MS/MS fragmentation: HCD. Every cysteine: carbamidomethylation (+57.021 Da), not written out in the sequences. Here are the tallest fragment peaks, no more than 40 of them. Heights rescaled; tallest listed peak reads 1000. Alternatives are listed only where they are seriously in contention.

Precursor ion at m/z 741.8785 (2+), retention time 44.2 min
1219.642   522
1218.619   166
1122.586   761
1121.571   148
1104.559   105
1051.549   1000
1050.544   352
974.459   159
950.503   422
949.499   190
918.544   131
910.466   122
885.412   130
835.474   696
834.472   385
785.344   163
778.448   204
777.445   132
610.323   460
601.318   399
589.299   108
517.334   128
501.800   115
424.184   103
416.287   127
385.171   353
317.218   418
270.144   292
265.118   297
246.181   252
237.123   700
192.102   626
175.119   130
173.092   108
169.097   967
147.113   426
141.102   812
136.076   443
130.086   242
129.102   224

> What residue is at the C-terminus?
Lysine (K)

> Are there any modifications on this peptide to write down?
None to report.

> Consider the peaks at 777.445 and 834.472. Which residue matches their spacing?
The step is 57.027; glycine (G) has residue mass 57.021 and matches it.

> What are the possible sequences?
* YTPATDGPYTVAVK (99%)

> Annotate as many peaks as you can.
a2 237.12, Imm-Y 136.08, y1 147.11, y3 317.22, y8 834.47, PATD internal 385.17, y10 1050.54, b2 265.12, TPA internal 270.14, y2 246.18, y1-NH3 130.09, y1-H2O 129.10, y9 949.50, b8-H2O 785.34, y7 777.45, y5 517.33, y4 416.29, y11-NH3 1104.56

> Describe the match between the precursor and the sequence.
m/z calculated: 741.8774. Resulting error: +1.5 ppm.